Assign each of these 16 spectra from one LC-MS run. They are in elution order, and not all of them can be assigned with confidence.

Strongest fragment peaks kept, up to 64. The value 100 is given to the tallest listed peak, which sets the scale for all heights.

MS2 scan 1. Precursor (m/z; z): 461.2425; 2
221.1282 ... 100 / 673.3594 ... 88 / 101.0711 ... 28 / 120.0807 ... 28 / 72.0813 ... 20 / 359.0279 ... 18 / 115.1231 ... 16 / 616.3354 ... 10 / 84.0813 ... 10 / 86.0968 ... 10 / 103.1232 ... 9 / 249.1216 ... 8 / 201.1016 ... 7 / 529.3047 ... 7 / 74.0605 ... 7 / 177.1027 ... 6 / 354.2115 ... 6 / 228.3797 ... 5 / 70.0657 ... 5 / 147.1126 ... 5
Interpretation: TFGSSAPVR
Certainty: 90%
Chemical formula: C40H64N12O13 | Calculated mass: 920.4716 Da | Mass error: -1.2 ppm | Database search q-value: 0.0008 | Protein match: Glutathione S-transferase (CHLRE_01g044700v5, A0A2K3E7M3)
Fragment matches: 529.3047 [y5], 616.3354 [y6], 673.3594 [y7], 249.1216 [b2], 354.2115 [y3-NH3], 74.0605 [a1], 221.1282 [a2], 70.0657 [Imm-P], 72.0813 [Imm-V], 120.0807 [Imm-F]

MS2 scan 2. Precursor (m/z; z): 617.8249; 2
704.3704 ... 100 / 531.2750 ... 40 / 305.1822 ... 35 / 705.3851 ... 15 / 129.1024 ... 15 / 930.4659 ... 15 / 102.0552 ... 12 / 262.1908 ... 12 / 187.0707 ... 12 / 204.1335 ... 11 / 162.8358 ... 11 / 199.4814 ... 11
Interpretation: RAVYVDPETGK
Certainty: 90%
Chemical formula: C54H87N15O18 | Calculated mass: 1233.6354 Da | Mass error: -0.1 ppm | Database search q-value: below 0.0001
Fragment matches: 204.1335 [y2], 305.1822 [y3], 531.2750 [y5], 704.3704 [b6], 930.4659 [b8], 129.1024 [y1-H2O], 102.0552 [Imm-E]

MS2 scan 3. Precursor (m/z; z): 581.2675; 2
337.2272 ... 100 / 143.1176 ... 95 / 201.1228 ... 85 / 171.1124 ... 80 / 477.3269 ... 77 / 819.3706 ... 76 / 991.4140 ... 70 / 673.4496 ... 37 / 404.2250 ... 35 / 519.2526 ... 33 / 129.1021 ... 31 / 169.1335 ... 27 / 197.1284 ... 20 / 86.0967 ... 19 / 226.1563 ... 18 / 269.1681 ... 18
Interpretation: VAGDGGWDTGAR
Certainty: 90%
Chemical formula: C48H72N16O18 | Calculated mass: 1160.5210 Da | Mass error: -0.5 ppm | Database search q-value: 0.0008 | Protein match: isoamylase (CHLRE_03g207713v5, A0A2K3DZS6)
Fragment matches: 404.2250 [y4], 519.2526 [y5], 819.3706 [y8], 991.4140 [y10], 171.1124 [b2], 143.1176 [a2]

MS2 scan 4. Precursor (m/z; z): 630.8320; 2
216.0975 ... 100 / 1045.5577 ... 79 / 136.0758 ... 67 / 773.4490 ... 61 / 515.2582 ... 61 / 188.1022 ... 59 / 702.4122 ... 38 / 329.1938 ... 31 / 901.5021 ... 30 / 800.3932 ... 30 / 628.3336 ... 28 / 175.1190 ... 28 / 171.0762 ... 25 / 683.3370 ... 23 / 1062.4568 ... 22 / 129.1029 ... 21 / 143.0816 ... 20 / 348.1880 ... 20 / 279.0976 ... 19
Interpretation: NTGSGAAAGLLNSK
Certainty: 90%
Chemical formula: C51H89N17O20 | Calculated mass: 1259.6470 Da | Mass error: +2.0 ppm | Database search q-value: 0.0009 | Protein match: phosphoacetylglucosamine mutase (CHLRE_08g379700v5, A0A2K3DHY7)
Fragment matches: 348.1880 [y3], 702.4122 [y7], 773.4490 [y8], 901.5021 [y10], 1045.5577 [y12], 216.0975 [b2], 800.3932 [b10], 129.1029 [y1-H2O], 188.1022 [a2], 143.0816 [internal AA]

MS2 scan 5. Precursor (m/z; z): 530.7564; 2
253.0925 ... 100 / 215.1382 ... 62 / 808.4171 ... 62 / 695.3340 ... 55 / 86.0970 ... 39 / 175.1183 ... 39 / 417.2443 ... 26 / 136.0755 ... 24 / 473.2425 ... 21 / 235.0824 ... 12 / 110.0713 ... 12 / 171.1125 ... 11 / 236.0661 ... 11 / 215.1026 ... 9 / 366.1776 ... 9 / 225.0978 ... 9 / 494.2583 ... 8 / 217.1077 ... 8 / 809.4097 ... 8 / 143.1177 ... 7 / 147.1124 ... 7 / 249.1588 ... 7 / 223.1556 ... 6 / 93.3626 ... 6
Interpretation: DHLYDLER
Certainty: 99%
Chemical formula: C46H69N13O16 | Calculated mass: 1059.4985 Da | Mass error: -0.3 ppm | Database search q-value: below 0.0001 | Protein match: Metal-dependent protein hydrolase (CHLRE_02g118900v5, A0A2K3E3H5)
Fragment matches: 175.1183 [y1], 417.2443 [y3], 695.3340 [y5], 808.4171 [y6], 473.2425 [y7++], 253.0925 [b2], 366.1776 [b3], 235.0824 [b2-H2O], 225.0978 [a2], 86.0970 [Imm-L/I], 110.0713 [Imm-H], 136.0755 [Imm-Y]

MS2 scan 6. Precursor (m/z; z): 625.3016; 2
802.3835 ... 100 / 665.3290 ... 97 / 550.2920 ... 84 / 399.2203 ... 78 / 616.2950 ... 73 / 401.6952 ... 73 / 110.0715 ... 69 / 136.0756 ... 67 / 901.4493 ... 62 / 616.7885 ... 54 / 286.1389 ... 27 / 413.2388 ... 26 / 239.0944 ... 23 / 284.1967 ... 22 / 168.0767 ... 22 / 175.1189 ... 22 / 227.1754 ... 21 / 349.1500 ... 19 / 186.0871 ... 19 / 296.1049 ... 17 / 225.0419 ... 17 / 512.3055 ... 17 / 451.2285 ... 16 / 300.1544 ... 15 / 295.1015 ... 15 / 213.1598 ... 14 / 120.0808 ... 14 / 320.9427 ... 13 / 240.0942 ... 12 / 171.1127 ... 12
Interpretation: QGYVHDVFER
Certainty: 99%
Chemical formula: C56H80N16O17 | Calculated mass: 1248.5887 Da | Mass error: -0.1 ppm | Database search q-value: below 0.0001 | Protein match: FAD-binding FR-type domain-containing protein (CHLRE_01g000350v5, A0A2K3E4N1)
Fragment matches: 175.1189 [y1], 451.2285 [y3], 550.2920 [y4], 665.3290 [y5], 802.3835 [y6], 401.6952 [y6++], 901.4493 [y7], 186.0871 [b2], 349.1500 [b3], 168.0767 [b2-H2O], 616.2950 [prec-H2O++], 616.7885 [prec-NH3++], 110.0715 [Imm-H], 120.0808 [Imm-F], 136.0756 [Imm-Y]

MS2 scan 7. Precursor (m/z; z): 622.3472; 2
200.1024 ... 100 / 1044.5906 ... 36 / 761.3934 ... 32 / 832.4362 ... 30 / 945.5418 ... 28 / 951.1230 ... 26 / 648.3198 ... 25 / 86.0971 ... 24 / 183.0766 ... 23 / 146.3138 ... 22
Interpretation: AQVLALSADLDK
Certainty: 90%
Chemical formula: C54H94N14O19 | Calculated mass: 1242.6820 Da | Mass error: -1.7 ppm | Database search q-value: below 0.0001 | Protein match: VHS domain-containing protein (CHLRE_06g302600v5, A0A2K3DR27)
Fragment matches: 648.3198 [y6], 761.3934 [y7], 832.4362 [y8], 1044.5906 [y10], 200.1024 [b2], 183.0766 [b2-NH3], 86.0971 [Imm-L/I]

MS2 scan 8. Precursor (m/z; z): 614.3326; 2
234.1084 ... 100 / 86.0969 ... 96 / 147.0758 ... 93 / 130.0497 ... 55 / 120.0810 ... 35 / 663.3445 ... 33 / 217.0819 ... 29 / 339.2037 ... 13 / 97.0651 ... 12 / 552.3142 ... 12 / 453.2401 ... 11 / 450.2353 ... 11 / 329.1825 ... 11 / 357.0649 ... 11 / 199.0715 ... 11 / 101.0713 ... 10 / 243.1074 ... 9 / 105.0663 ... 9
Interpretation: EPIQNVSILSQ
Certainty: 60%
Fragment matches: 147.0758 [y1], 234.1084 [y2], 130.0497 [y1-NH3], 217.0819 [y2-NH3], 329.1825 [y3-H2O], 450.2353 [b4-H2O], 663.3445 [b6-H2O], 243.1074 [internal QN], 339.2037 [internal PIQ], 552.3142 [internal PIQNV], 86.0969 [Imm-L/I], 101.0713 [Imm-Q]

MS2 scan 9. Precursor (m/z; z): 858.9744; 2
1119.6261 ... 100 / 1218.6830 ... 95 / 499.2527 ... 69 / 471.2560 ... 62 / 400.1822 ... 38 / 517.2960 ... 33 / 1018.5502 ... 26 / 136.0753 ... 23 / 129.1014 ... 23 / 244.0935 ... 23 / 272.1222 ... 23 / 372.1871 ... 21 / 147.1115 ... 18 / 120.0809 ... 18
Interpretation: VGDQVVTTSITVLEQK
Certainty: 90%
Chemical formula: C74H129N19O27 | Calculated mass: 1715.9305 Da | Mass error: +2.2 ppm | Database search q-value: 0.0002 | Protein match: Uncharacterized protein (CHLRE_10g447300v5, A8HZC5)
Fragment matches: 147.1115 [y1], 517.2960 [y4], 1119.6261 [y10], 1218.6830 [y11], 272.1222 [b3], 400.1822 [b4], 499.2527 [b5], 129.1014 [a2], 372.1871 [a4], 471.2560 [a5], 244.0935 [internal DQ]

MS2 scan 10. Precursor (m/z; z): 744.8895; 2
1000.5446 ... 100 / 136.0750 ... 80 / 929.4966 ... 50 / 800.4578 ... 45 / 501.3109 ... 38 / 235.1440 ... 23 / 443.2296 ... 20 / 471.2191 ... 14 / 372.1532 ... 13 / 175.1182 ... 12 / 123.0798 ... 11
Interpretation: EPYVAELADQVVR
Certainty: 90%
Chemical formula: C66H105N17O22 | Calculated mass: 1487.7620 Da | Mass error: +1.6 ppm | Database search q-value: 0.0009 | Protein match: VHS domain-containing protein (CHLRE_06g292000v5, A0A2K3DQG7)
Fragment matches: 175.1182 [y1], 501.3109 [y4], 800.4578 [y7], 929.4966 [y8], 1000.5446 [y9], 372.1532 [b3-H2O], 471.2191 [b4-H2O], 136.0750 [Imm-Y]

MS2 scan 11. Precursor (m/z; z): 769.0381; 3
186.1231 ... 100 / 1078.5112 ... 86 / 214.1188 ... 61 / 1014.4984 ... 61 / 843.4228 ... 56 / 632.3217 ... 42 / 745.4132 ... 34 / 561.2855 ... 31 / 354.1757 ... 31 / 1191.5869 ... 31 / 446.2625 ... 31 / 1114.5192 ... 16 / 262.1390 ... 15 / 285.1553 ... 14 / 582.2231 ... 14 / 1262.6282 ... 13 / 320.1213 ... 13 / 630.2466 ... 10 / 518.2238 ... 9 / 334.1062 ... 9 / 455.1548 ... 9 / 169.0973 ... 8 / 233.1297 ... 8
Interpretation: NVASISAGNDNAIGEM[Oxidation]IADALDK
Certainty: 90%
Chemical formula: C94H157N27O38S | Calculated mass: 2304.0904 Da | Mass error: +0.9 ppm | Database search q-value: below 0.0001
Fragment matches: 262.1390 [y2], 446.2625 [y4], 561.2855 [y5], 632.3217 [y6], 745.4132 [y7], 1078.5112 [y10], 1191.5869 [y11], 1262.6282 [y12], 214.1188 [b2], 285.1553 [b3], 1114.5192 [b12], 354.1757 [b4-H2O], 186.1231 [a2], 334.1062 [internal GEM[Oxidation]]

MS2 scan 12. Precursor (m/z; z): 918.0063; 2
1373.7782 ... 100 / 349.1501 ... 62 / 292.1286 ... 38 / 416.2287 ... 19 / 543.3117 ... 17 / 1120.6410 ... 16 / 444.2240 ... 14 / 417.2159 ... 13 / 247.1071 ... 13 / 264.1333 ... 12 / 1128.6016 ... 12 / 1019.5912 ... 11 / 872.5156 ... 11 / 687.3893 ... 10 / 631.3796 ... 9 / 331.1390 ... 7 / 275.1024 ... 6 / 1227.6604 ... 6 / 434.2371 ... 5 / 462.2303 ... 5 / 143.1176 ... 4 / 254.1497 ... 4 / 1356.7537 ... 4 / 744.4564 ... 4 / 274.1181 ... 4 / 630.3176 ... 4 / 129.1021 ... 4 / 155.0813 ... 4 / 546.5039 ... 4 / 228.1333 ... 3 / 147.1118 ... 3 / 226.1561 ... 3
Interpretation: QYGIPGVTFQLTQGVVK
Certainty: 99%
Chemical formula: C85H135N21O24 | Calculated mass: 1833.9989 Da | Mass error: -0.5 ppm | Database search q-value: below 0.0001 | Protein match: NEDD8-activating enzyme E1 catalytic subunit (CHLRE_12g491500v5, A0A2K3D239)
Fragment matches: 147.1118 [y1], 631.3796 [y6], 744.4564 [y7], 872.5156 [y8], 1019.5912 [y9], 1120.6410 [y10], 1373.7782 [y13], 687.3893 [y13++], 292.1286 [b2], 349.1501 [b3], 462.2303 [b4], 129.1021 [y1-H2O], 1356.7537 [y13-NH3], 274.1181 [b2-H2O], 275.1024 [b2-NH3], 331.1390 [b3-H2O], 444.2240 [b4-H2O], 264.1333 [a2], 434.2371 [a4], 155.0813 [internal PG], 254.1497 [internal PGV]

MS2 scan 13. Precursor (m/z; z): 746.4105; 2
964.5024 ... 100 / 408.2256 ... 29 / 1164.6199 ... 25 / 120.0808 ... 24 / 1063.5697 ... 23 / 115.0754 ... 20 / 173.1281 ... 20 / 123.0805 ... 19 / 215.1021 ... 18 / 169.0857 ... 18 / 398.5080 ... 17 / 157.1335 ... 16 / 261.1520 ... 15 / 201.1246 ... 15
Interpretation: VDITVGSALDIFGGK
Certainty: 90%
Chemical formula: C67H110N16O22 | Calculated mass: 1490.7981 Da | Mass error: +5.6 ppm | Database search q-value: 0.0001 | Protein match: 1-(5-phosphoribosyl)-5-[(5-phosphoribosylamino)methylideneamino] imidazole-4-carboxamide isomerase HISN3, chloroplastic (CHLRE_12g495300v5, A8JDM6)
Fragment matches: 261.1520 [y3], 408.2256 [y4], 964.5024 [y10], 1063.5697 [y11], 1164.6199 [y12], 215.1021 [b2], 120.0808 [Imm-F]

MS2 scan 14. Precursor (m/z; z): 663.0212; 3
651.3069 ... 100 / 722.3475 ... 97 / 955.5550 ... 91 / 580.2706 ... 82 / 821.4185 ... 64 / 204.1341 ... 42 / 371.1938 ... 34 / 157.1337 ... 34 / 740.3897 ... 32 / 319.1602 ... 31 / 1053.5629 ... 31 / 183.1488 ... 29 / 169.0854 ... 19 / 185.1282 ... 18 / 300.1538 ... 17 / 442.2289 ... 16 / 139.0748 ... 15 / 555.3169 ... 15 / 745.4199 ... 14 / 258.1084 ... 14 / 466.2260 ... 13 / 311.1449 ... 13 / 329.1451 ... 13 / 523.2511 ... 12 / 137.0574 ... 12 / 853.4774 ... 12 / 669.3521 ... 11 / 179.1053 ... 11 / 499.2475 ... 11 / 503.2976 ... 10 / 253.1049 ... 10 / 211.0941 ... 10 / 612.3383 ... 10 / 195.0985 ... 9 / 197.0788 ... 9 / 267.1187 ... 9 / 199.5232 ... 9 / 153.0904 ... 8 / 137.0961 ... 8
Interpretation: ALDAALGGALAEIVAAGGFDGK
Certainty: 99%
Chemical formula: C88H143N23O29 | Calculated mass: 1986.0422 Da | Mass error: -0.2 ppm | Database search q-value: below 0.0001 | Protein match: Cytosol aminopeptidase domain-containing protein (CHLRE_01g007700v5, A0A2K3E592)
Fragment matches: 204.1341 [y2], 319.1602 [y3], 466.2260 [y4], 523.2511 [y5], 580.2706 [y6], 651.3069 [y7], 722.3475 [y8], 821.4185 [y9], 185.1282 [b2], 300.1538 [b3], 371.1938 [b4], 442.2289 [b5], 555.3169 [b6], 612.3383 [b7], 669.3521 [b8], 740.3897 [b9], 853.4774 [b10], 1053.5629 [b12], 157.1337 [a2], 258.1084 [internal DAA]

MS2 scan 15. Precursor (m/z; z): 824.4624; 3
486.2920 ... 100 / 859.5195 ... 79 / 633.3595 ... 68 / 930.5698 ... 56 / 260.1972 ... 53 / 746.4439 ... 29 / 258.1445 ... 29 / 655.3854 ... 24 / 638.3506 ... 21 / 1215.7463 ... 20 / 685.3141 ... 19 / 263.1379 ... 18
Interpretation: SGLVNLAPTSTGSATAIALIFPELK
Certainty: 90%
Chemical formula: C112H187N27O35 | Calculated mass: 2470.3683 Da | Mass error: -1.2 ppm | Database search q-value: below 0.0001 | Protein match: glyceraldehyde-3-phosphate dehydrogenase (NADP(+)) (phosphorylating) (CHLRE_07g354200v5, A8JFT3)
Fragment matches: 260.1972 [y2], 486.2920 [y4], 633.3595 [y5], 746.4439 [y6], 859.5195 [y7], 930.5698 [y8], 1215.7463 [y11], 258.1445 [b3], 638.3506 [b7-NH3]

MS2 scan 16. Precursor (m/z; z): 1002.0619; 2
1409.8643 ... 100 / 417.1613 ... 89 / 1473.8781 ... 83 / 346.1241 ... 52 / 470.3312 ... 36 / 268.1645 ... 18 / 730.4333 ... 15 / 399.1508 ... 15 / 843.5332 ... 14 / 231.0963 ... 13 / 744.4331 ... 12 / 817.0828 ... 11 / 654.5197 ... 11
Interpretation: TEDAIPVALSYLIM[Oxidation]PLLK
Certainty: 90%
Chemical formula: C93H155N19O27S | Calculated mass: 2002.1061 Da | Mass error: +1.6 ppm | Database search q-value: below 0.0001 | Protein match: Uncharacterized protein (CHLRE_16g670617v5, A8JBE3)
Fragment matches: 470.3312 [y4], 843.5332 [y7], 1473.8781 [y13], 231.0963 [b2], 346.1241 [b3], 417.1613 [b4], 1409.8643 [y13-CH4SO], 399.1508 [b4-H2O], 268.1645 [internal PVA]

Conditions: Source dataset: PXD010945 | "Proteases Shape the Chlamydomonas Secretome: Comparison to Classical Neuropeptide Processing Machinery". The specimen is from Chlamydomonas reinhardtii. Digestion protease: trypsin. The instrument in this experiment was Orbitrap Fusion.